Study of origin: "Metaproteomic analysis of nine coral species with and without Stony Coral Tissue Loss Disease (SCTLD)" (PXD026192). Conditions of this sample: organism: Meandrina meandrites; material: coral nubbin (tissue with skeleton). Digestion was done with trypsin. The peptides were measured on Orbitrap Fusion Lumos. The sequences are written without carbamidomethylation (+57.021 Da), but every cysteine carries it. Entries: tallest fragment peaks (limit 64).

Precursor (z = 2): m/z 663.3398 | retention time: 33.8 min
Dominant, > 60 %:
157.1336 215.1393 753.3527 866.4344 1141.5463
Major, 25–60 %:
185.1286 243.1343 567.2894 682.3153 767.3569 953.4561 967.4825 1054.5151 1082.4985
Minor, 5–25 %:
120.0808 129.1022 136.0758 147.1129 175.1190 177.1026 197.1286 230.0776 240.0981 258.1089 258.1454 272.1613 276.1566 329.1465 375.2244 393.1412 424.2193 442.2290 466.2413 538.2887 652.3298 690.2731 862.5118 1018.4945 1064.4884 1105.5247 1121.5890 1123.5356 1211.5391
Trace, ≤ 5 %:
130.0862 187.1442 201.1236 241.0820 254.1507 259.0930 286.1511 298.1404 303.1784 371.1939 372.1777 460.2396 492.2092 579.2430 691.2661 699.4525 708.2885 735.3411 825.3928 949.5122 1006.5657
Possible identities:
1) AISSTLADTYQR (99%)
PTMs: none
Precursor error: +2.1 ppm
Explained intensity: 63%
Observed mass: 1324.665 Da
Termini: one end was not made by the enzyme
Order not shown by the fragments: A1-I2
Annotation: [(136.0758, "Imm-Y"), (157.1336, "a2"), (175.1190, "y1"), (185.1286, "b2"), (187.1442, "internal TL-CO"), (197.1286, "internal TL-H2O"), (201.1236, "internal IS"), (215.1393, "internal TL"), (254.1507, "b3-H2O"), (272.1613, "b3"), (286.1511, "y2-NH3"), (303.1784, "y2"), (442.2290, "b5-H2O"), (460.2396, "b5"), (466.2413, "y3"), (567.2894, "y4"), (682.3153, "y5"), (735.3411, "y6-H2O"), (753.3527, "y6"), (866.4344, "y7"), (967.4825, "y8"), (1054.5151, "y9"), (1123.5356, "y10-H2O"), (1141.5463, "y10")]